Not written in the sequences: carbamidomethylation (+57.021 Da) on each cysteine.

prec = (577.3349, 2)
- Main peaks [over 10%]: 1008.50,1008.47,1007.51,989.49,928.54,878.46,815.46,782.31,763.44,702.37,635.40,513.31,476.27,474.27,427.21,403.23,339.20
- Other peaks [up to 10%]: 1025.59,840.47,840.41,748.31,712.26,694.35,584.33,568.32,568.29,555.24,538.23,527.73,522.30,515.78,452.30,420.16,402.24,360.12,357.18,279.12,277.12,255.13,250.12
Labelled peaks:
403.23  y_4
474.27  y_5 +A
702.37  y_7 +DL
815.46  y_8 +I
928.54  y_9 +L
1025.59  y_10 +P
513.31  y_10(2+)
339.20  b_4
What it could be:
#1 GAPLIDLAQAGK (near certain)
Molecular formula: C51H88N14O16; Share of listed intensity explained: 41%; Backbone bonds with an ion: 6 of 11; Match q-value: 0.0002; Protein match: LexA-related transcriptional repressor (CCNA_00080, A0A0H3C567); Protein positions: 89-100; Measured neutral mass: 1152.655 Da; Stretches of unproven order: G1-A2, D6-L7, Q9-K12

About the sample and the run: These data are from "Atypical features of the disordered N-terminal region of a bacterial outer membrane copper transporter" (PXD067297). The biological source of the sample is Caulobacter vibrioides NA1000. Sample conditions: strain: NA1000; medium: PYE. Digestion enzyme: trypsin. Mass spectrometer used: timsTOF Pro.